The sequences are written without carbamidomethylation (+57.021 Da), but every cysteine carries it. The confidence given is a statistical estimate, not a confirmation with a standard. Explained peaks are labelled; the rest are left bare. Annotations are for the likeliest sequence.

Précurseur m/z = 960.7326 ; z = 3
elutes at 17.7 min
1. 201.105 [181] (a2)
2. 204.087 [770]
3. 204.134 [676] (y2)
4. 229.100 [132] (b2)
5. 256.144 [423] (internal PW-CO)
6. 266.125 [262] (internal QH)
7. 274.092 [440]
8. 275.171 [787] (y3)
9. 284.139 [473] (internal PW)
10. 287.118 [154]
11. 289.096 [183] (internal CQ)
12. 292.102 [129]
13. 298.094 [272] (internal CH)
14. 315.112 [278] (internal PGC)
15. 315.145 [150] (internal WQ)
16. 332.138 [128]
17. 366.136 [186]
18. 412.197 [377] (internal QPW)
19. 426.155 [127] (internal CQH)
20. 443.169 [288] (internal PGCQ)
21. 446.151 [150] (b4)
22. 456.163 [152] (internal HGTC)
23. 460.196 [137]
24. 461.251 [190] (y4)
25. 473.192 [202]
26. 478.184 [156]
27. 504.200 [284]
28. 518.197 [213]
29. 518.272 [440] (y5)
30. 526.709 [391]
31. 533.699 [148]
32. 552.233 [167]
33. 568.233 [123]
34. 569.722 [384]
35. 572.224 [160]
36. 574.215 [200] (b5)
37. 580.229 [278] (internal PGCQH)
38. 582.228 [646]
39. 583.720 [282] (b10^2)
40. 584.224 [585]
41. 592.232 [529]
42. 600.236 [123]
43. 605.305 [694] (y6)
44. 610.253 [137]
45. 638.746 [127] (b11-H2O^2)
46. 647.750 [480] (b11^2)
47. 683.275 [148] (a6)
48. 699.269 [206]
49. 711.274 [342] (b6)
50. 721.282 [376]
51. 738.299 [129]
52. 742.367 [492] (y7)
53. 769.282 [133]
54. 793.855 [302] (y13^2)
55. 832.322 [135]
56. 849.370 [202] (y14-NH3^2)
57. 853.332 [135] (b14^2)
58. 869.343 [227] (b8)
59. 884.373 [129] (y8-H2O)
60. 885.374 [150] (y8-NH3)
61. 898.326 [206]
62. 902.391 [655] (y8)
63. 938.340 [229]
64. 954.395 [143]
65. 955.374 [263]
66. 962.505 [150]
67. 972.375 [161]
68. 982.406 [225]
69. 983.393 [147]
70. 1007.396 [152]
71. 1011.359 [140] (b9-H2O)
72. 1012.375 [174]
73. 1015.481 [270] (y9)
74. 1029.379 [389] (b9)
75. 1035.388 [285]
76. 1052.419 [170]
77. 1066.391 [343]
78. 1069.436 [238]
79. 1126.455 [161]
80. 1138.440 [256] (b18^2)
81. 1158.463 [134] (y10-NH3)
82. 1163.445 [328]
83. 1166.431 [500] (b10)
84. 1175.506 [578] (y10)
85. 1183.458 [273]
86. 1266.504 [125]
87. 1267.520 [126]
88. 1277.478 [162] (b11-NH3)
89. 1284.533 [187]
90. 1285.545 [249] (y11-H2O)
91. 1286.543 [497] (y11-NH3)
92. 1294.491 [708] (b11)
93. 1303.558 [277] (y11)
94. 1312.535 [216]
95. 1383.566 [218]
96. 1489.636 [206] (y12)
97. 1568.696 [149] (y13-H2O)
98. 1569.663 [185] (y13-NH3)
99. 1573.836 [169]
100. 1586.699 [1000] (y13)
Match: MPGCQHGTCHQPWQCICHSGWAGK
Est. probability: 0.99
Runners-up: none in contention
Formula: C120H174N40O34S5 | Matched intensity: 58% | Measured neutral mass: 2879.176 Da | Stretches of unproven order: M1-P2, G3-C4, G7-T8, G23-K24

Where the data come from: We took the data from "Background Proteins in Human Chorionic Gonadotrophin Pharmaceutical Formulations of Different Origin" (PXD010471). The sample derives from Homo sapiens. The sample was digested using trypsin. Mass spectrometer Q Exactive, fragmentation HCD.